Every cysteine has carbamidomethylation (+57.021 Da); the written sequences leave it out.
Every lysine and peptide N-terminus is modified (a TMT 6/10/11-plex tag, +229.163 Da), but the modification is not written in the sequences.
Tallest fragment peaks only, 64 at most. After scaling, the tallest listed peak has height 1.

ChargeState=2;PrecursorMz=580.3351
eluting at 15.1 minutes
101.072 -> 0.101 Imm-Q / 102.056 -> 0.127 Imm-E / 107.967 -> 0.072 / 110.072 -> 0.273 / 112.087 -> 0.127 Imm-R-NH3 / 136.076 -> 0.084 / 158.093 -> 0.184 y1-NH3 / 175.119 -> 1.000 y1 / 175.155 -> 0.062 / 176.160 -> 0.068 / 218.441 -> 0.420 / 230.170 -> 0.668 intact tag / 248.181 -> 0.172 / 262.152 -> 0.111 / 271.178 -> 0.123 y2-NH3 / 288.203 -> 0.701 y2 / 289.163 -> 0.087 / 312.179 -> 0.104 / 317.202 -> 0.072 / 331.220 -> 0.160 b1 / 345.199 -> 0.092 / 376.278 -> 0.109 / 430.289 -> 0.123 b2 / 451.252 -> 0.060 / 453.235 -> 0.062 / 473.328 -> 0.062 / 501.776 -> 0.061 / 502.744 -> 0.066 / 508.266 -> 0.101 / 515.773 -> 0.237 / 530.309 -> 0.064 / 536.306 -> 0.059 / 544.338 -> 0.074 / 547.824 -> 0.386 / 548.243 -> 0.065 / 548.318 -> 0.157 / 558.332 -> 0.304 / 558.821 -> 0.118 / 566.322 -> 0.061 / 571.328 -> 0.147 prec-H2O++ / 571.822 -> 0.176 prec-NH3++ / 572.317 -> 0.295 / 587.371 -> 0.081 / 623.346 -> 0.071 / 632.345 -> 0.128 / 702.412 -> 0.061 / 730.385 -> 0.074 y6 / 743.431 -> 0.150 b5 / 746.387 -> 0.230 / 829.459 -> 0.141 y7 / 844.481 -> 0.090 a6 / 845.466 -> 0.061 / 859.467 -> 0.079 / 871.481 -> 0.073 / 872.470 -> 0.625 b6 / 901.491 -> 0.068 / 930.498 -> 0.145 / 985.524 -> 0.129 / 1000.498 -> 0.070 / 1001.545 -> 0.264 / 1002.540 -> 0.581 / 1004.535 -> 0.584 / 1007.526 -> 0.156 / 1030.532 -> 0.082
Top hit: TVQQGEIR
Estimated confidence: fairly high, 95%
Modifications: only the fixed ones | Molecular formula: C46[13C]4H87N14[15N]O16 | Monoisotopic mass: 1158.6560 Da | Intensity explained: 41% | Backbone bonds with an ion: 5 of 7

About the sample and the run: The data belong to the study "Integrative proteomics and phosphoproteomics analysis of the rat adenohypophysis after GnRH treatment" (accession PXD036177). Organism of origin: Rattus norvegicus. Experimental condition: material: adenohypophysis; multiplexed conditions: negative control and GnRH (gonadorelin) treated. Digest: trypsin. Instrument: Q Exactive HF; fragmentation: HCD.